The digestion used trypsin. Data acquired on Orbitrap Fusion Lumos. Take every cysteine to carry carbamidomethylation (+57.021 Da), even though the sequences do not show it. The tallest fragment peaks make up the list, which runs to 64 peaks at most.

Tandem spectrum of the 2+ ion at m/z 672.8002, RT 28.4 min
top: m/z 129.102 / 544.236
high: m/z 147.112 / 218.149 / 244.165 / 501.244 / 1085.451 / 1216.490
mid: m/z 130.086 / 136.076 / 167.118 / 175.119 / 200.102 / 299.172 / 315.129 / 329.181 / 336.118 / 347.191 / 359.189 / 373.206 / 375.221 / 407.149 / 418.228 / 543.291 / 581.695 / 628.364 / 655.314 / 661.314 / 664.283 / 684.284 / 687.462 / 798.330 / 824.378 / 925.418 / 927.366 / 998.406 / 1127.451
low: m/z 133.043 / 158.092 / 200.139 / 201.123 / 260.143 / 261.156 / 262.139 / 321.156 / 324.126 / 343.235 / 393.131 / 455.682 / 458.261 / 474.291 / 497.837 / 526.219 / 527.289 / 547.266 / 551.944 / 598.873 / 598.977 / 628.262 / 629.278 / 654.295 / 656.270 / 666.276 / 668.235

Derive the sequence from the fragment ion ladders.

The neutral mass of the precursor (m/z 672.8002, 2+) is 1343.586 Da.

In the y series, reading runs from the C-terminus and begins at water plus a proton (19.018):
y1 147.112: +128.094 = K
y2 218.149: +71.037 = A
y3 347.191: +129.042 = E
y4 418.228: +71.037 = A
y5 547.266: +129.038 = E
y6 661.314: +114.048 = N
y7 824.378: +163.064 = Y
y8 925.418: +101.040 = T
y9 1085.451: +160.033 = C(+57.02)
y10 1216.490: +131.039 = M
End of the y ladder to MH+: 128.10 = K

From a start of one proton (1.007), the b ions read from the N-terminal end:
b2 260.143: +259.136 = perhaps K + M (order unknown)
b(n) 684.284: +424.141 = a gap of unknown composition
b(n) 798.330: +114.046 = N
b(n) 927.366: +129.036 = E
b(n) 998.406: +71.040 = A
b(n) 1127.451: +129.045 = E
Interval from the last b ion to the full peptide (MH+ less H2O): 199.13 = perhaps A + K (order unknown)

KMCTYNEAEAK matches; calculated mass 1343.585 Da.

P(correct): 99%
Explained peaks: 129.102: y1-H2O, 130.086: y1-NH3, 133.043: immonium C(cam), 136.076: immonium Y, 147.112: y1, 200.139: y2-H2O, 201.123: y2-NH3, 218.149: y2, 260.143: b2, 315.129: int(NEA), 329.181: y3-H2O, 347.191: y3, 418.228: y4, 455.682: b7-NH3^2+, 547.266: y5, 661.314: y6, 664.283: p-NH3^2+, 666.276: b5-H2O, 684.284: b5, 798.330: b6, 824.378: y7, 925.418: y8, 927.366: b7, 998.406: b8, 1085.451: y9, 1127.451: b9, 1216.490: y10